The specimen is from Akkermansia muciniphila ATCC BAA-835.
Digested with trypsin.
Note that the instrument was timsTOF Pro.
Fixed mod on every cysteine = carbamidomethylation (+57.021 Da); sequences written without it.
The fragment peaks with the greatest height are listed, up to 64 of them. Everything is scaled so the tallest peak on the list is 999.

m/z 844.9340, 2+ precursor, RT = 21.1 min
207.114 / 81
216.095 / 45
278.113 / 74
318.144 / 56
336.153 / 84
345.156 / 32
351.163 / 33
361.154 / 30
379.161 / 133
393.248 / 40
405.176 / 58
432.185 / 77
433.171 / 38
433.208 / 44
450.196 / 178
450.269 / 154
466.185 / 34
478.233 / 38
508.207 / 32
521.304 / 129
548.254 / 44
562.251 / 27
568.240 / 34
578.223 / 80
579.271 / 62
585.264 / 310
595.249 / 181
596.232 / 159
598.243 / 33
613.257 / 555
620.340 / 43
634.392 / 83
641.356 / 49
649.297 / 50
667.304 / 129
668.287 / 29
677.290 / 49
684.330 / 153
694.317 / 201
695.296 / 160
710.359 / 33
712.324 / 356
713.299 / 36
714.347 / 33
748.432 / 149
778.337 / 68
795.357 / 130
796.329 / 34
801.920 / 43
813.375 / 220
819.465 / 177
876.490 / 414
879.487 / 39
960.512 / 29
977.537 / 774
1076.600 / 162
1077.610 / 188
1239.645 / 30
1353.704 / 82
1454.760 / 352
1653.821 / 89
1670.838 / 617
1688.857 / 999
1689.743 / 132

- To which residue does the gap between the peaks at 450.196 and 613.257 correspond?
  It works out to 163.061, which fits tyrosine (Y) (residue mass 163.063).

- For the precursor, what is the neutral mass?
  1687.853 Da, which is the difference m/z − 1.00728 multiplied by 2.

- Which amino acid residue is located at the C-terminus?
  K, lysine.

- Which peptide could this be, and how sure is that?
  SFTNYVTGANIAGFVK (prob. 0.99)

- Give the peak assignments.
  393.248 -> y3; 450.269 -> y4; 521.304 -> y5; 634.392 -> y6; 748.432 -> y7; 819.465 -> y8; 876.490 -> y9; 977.537 -> y10; 1076.600 -> y11; 620.340 -> y12²⁺; 1353.704 -> y13; 1454.760 -> y14; 336.153 -> b3; 450.196 -> b4; 613.257 -> b5; 712.324 -> b6; 813.375 -> b7; 960.512 -> y10-NH3; 318.144 -> b3-H2O; 432.185 -> b4-H2O; 433.171 -> b4-NH3; 595.249 -> b5-H2O; 596.232 -> b5-NH3; 694.317 -> b6-H2O; 695.296 -> b6-NH3; 795.357 -> b7-H2O; 207.114 -> a2; 585.264 -> a5; 684.330 -> a6; 1688.857 -> precursor; 216.095 -> internal TN; 278.113 -> internal NY; 379.161 -> internal TNY; 1077.610 -> y11 13C